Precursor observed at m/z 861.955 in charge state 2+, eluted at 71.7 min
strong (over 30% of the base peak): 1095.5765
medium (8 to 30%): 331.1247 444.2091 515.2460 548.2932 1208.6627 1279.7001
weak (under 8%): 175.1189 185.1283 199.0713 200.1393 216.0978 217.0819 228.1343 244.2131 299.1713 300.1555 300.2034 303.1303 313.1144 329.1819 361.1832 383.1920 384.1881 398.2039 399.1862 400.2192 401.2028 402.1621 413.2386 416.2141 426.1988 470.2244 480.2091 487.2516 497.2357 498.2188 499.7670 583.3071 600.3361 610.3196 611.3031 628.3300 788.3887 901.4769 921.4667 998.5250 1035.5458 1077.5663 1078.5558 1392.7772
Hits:
  DTNIALPPIGLQEADR [almost certain, 99%]
PTMs: none
Molecular formula: C74H123N21O26
Intensity explained: 90%
Backbone bonds with an ion: 10 of 15
Source protein: Acetyl-CoA synthetase, putative (EHI_178960, C4LUV9)
Location: 613-628
Peak annotations: 1095.5765 = y10+ | 548.2932 = y10++ | 1279.7001 = y12+ | 331.1247 = b3+ | 515.2460 = b5+ | 1208.6627 = y11+ | 444.2091 = b4+ | 998.5250 = y9+ | 313.1144 = b3-H2O+ | 416.2141 = a4+ | 1078.5558 = y10-NH3+ | 788.3887 = y7+ | 628.3300 = b6+ | 498.2188 = b5-NH3+ | 228.1343 = NI internal | 175.1189 = y1+ | 1077.5663 = y10-H2O+ | 497.2357 = b5-H2O+ | 299.1713 = NIA internal | 216.0978 = TN internal | 199.0713 = b2-H2O+ | 499.7670 = y9++ | 217.0819 = b2+ | 200.1393 = NI-CO internal | 487.2516 = a5+ | 611.3031 = b6-NH3+ | 329.1819 = TNI internal | 610.3196 = b6-H2O+ | 426.1988 = b4-H2O+ | 361.1832 = y3+ | 185.1283 = IA internal | 303.1303 = a3+ | 600.3361 = a6+ | 400.2192 = TNIA internal | 1392.7772 = y13+ | 901.4769 = y8+

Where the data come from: The biological material was derived from Entamoeba histolytica HM-1:IMSS. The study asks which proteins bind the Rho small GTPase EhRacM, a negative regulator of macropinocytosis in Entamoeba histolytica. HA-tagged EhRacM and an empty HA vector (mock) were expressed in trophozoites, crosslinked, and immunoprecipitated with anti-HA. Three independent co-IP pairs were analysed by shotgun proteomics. DSP crosslinking, anti-HA agarose immunoprecipitation, HA-peptide elution; SP3 cleanup, reduction/alkylation, on-bead trypsin digestion; nanoLC C18 reverse-phase, Orbitrap Fusion Lumos DDA with HCD; Mascot/Scaffold search. Experimental condition: strain: HM-1:IMSS; material: trophozoites; genotype: empty vector (pEhEx-HA mock); treatment: DSP crosslinking; medium: BIS medium; extract: anti-HA co-immunoprecipitation eluate. The protease here was trypsin. These spectra were measured on Orbitrap Fusion Lumos.